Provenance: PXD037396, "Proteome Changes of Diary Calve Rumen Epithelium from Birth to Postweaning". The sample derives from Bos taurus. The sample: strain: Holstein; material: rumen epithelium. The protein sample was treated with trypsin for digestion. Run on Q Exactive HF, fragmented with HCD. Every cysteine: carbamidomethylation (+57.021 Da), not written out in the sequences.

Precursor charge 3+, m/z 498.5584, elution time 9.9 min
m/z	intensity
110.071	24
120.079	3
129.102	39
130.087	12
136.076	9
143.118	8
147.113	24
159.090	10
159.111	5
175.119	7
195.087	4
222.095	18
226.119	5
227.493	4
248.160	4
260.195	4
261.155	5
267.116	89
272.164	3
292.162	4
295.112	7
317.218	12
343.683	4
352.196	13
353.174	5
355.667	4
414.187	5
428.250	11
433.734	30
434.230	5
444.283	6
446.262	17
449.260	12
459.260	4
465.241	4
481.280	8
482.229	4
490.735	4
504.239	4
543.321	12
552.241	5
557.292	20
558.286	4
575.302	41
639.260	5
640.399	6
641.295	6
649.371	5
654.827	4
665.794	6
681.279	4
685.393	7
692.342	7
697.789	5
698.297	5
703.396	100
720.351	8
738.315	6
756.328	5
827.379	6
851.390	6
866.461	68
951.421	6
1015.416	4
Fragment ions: y1 147.113 | y2 261.155 | y4 465.241 | y7 756.328 | y9 1015.416 | y13++ 697.789 | b6 639.260 | y1-NH3 130.087 | y7-H2O 738.315 | y9-CH4SO 951.421 | y13-CH4SO++ 665.794 | a2 129.102 | immonium H 110.071 | immonium F 120.079 | y13++ iso1 698.297
Leading candidate: VGQGHCVSGM(+15.99)GFNK (confidence 0.99)
Modified residues: oxidation on M10
Calculated mass: 1492.6551 Da
Precursor mass error: -1.2 ppm
Bonds covered: 7 of 13
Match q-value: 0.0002
Source protein: Fibrillin-2 (FBN2, F1MTZ4)
Residues: 2728-2741
Neutral mass: 1492.653 Da